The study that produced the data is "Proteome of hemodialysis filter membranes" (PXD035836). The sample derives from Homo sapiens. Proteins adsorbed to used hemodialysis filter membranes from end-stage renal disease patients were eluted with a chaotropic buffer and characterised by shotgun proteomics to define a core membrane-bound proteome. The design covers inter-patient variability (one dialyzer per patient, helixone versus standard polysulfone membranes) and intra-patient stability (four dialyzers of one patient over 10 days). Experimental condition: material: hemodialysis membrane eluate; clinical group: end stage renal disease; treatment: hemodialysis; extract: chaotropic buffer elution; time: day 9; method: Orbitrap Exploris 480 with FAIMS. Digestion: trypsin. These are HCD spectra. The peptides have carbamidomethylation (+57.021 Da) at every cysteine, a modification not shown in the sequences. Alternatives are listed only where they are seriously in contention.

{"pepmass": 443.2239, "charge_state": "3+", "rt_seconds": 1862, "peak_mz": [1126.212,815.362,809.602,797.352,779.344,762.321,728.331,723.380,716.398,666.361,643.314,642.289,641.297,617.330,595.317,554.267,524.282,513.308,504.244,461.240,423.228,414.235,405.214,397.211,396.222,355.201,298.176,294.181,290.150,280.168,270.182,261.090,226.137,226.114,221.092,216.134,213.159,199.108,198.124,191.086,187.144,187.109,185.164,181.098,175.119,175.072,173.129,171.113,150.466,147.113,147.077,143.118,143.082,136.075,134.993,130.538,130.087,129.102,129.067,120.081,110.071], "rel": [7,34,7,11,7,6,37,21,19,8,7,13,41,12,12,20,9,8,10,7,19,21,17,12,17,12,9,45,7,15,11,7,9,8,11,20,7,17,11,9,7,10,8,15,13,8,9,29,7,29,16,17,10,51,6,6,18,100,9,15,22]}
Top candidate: SKPTVSSSMEFK (prob. 99%)
PTMs: none | Elemental formula: C57H94N14O20S | Precursor mass error: +0.7 ppm | Intensity explained: 52% | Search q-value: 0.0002 | Organism: Homo sapiens
Annotated peaks: 120.08 (Imm-F) | 129.10 (y1-H2O) | 130.09 (y1-NH3) | 147.11 (y1) | 198.12 (b2-H2O) | 199.11 (b2-NH3) | 216.13 (b2) | 280.17 (PTV-H2O internal) | 294.18 (y2) | 298.18 (PTV internal) | 396.22 (b4-H2O) | 397.21 (b4-NH3) | 405.21 (y3-H2O) | 414.24 (b4) | 423.23 (y3) | 513.31 (b5) | 554.27 (y4) | 641.30 (y5) | 728.33 (y6) | 797.35 (y7-H2O) | 815.36 (y7)